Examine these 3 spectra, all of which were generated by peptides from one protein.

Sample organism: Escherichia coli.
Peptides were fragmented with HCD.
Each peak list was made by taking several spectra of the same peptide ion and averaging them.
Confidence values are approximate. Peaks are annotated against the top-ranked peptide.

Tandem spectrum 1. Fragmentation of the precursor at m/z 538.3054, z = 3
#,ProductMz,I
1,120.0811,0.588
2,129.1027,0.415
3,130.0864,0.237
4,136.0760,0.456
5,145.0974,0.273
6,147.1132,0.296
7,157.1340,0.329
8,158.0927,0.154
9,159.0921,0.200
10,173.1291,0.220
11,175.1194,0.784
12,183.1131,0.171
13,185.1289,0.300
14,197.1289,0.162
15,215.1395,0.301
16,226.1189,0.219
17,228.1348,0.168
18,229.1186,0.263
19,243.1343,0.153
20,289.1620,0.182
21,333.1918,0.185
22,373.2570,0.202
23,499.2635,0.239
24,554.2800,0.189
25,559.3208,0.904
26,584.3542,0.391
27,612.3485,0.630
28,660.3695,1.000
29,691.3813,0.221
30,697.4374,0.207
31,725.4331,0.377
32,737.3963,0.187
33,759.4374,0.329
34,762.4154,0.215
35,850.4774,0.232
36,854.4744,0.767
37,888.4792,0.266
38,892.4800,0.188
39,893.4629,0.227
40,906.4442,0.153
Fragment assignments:
  175.1194 y1 +R
  373.2570 y3 +VV
  559.3208 y5 +GE
  660.3695 y6 +T
  759.4374 y7 +V
  888.4792 y8 +E
  499.2635 b5
  612.3485 b6 +I
  725.4331 b7 +L
  854.4744 b8 +E
  158.0927 y1-NH3
  584.3542 a6
  697.4374 a7
  215.1395 int. LE-CO
  229.1186 int. EV
  243.1343 int. LE
Plausible peptides:
  RPGTSILEVTGEVVR (99%)

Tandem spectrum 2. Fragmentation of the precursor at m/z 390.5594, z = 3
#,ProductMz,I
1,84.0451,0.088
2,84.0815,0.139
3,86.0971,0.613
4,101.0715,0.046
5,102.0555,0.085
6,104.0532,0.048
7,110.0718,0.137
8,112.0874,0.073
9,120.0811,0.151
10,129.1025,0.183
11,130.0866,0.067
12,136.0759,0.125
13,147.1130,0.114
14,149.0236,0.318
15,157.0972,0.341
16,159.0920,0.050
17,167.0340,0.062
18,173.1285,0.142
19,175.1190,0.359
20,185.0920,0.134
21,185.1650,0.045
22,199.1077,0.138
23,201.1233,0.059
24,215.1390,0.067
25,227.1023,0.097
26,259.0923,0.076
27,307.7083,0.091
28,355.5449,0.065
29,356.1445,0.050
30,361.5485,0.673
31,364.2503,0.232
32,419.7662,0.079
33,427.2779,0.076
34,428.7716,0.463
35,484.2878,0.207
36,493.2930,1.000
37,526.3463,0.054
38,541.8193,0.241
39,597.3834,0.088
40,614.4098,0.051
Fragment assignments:
  175.1190 y1 +R
  614.4098 y5
  307.7083 y5++
  364.2503 y6++ +I
  428.7716 y7++ +E
  493.2930 y8++ +E
  541.8193 y9++ +P
  361.5485 y9+++
  185.0920 b2 +SP
  427.2779 y3-NH3
  526.3463 y4-NH3
  597.3834 y5-NH3
  419.7662 y7-H2O++
  484.2878 y8-H2O++
  157.0972 a2
  199.1077 int. PE-CO
  227.1023 int. PE
  259.0923 int. EE
  356.1445 int. PEE
  84.0451 imm. E-H2O
  86.0971 imm. L/I
  102.0555 imm. E
  112.0874 imm. R-NH3
Plausible peptides:
  SPEEIAVLRR (99%)

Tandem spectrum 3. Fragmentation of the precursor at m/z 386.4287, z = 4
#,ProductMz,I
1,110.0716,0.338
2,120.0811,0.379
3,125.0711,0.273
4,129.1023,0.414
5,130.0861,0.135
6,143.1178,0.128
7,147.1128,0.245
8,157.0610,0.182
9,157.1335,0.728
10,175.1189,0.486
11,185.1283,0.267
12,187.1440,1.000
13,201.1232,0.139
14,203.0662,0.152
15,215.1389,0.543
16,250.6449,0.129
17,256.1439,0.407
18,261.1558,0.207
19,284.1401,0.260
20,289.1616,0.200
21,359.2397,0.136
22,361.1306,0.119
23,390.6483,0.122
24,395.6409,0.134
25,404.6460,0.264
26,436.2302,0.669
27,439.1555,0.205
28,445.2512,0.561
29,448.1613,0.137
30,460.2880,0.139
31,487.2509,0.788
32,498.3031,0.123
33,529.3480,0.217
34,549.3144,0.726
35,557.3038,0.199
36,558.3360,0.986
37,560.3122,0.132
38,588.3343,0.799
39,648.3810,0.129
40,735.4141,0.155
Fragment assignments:
  175.1189 y1 +R
  289.1616 y2 +N
  436.2302 y3 +F
  549.3144 y4 +L
  648.3810 y5 +V
  735.4141 y6 +S
  203.0662 b2 +SD
  404.6460 b7++
  448.1613 b8++ +S
  395.6409 b7-H2O++
  439.1555 b8-H2O++
  110.0716 imm. H
  120.0811 imm. F
Plausible peptides:
  SDDTHN[+0.9840]HSVLFNR (99%)

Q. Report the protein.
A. Xaa-Pro aminopeptidase (pepP, P15034).

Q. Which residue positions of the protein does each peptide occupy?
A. SDDTHNHSVLFNR (68-80), SPEEIAVLRR (178-187), RPGTSILEVTGEVVR (306-320).

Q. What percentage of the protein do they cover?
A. 38 of 441 residues covered (9%).